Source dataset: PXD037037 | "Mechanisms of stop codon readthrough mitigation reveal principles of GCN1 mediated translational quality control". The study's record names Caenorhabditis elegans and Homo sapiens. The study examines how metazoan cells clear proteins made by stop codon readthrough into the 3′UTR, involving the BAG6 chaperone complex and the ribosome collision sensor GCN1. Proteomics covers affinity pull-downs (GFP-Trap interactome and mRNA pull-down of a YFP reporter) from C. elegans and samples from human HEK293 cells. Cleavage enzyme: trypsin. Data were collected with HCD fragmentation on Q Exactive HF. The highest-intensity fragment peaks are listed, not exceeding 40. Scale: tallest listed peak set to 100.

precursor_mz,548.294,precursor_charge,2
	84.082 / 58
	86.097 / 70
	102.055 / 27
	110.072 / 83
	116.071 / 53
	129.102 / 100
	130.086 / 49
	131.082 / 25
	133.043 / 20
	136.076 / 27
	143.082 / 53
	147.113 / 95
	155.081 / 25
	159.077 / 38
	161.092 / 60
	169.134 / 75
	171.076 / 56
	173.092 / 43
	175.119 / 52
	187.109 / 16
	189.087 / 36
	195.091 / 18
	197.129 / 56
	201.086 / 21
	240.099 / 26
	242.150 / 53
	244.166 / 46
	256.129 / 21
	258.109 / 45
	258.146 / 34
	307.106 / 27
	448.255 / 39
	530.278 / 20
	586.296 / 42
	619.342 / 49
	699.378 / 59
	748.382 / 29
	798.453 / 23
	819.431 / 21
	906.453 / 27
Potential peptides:
1. EAPVISHQSK (0.99)
Modifications: none
Chemical formula: C47H78N14O16
Calculated mass: 1094.5720 Da
Bonds covered: 5 of 9
Source protein: Transmembrane protein (CELE_F25H5.2, O17834)
Protein positions: 203-212
Organism: Caenorhabditis elegans
Fragment matches: imm(K-NH3) = 84.082, imm(L/I) = 86.097, a1 = 102.055, imm(H) = 110.072, y1-H2O = 129.102, y1-NH3 = 130.086, y1 = 147.113, a2 = 173.092, b2 = 201.086, y8++ = 448.255, y5 = 586.296, y6 = 699.378, y7 = 798.453